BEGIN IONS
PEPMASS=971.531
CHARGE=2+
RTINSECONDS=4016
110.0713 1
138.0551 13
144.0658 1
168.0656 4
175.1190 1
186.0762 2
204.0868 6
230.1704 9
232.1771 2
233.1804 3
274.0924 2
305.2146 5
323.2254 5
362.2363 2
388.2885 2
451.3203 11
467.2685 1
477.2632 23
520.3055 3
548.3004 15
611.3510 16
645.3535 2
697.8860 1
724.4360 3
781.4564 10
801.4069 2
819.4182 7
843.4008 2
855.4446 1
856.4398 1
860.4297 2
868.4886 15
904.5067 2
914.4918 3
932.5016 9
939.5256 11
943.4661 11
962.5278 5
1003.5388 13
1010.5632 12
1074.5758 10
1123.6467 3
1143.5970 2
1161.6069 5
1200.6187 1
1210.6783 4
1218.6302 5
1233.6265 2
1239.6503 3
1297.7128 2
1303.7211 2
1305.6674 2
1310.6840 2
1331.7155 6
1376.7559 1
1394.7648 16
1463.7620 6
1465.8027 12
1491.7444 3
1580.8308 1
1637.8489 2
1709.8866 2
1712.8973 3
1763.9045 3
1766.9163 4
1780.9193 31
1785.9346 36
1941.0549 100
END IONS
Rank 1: (tmtpro)-GDAPSSLAASGIC(cam)K(tmtpro)
Conf.: 99%
Modifications: a TMTpro tag on the N-terminus, carbamidomethylation on C13 and a TMTpro tag on K14
Calculated mass: 1941.0487 Da
Explained intensity: 47%
Cleavages seen: 13 of 13
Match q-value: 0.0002
From protein: GTPase activating Rap/RanGAP domain-like 3 (Garnl3, A0A8I5ZUD1)
Location: 563-576
Species: Rattus norvegicus
Residues the ladder does not order: none
Peak labels: whole tag at 305.2146; b1 at 362.2363; y1 at 451.3203; b2 at 477.2632; a3 at 520.3055; b3 at 548.3004; y2 at 611.3510; b4 at 645.3535; y11 2+ at 697.8860; y3 at 724.4360; y4 at 781.4564; b6-H2O at 801.4069; b6 at 819.4182; y5 at 868.4886; a7 at 904.5067; b7-H2O at 914.4918; b7 at 932.5016; y6 at 939.5256; parent-H2O 2+ at 962.5278; b8 at 1003.5388; y7 at 1010.5632; b9 at 1074.5758; y8 at 1123.6467; b10-H2O at 1143.5970; b10 at 1161.6069; b11-H2O at 1200.6187; y9 at 1210.6783; b11 at 1218.6302; y10 at 1297.7128; a12 at 1303.7211; b12 at 1331.7155; y11-H2O at 1376.7559; y11 at 1394.7648; y12 at 1465.8027; b13 at 1491.7444; y13 at 1580.8308

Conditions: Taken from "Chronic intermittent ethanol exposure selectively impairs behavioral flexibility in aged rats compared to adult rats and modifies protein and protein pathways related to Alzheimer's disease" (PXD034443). The biological source of the sample is Rattus norvegicus. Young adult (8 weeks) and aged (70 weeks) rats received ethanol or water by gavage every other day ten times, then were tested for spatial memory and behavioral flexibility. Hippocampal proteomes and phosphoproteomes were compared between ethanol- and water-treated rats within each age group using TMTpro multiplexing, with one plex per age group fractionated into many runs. Experimental condition: material: hippocampus; time: young adult (8 weeks old at start); tmt mix: ethanol gavage and water gavage rats; fraction: 3. Peptides were produced with trypsin as the protease. The instrument was Q Exactive HF.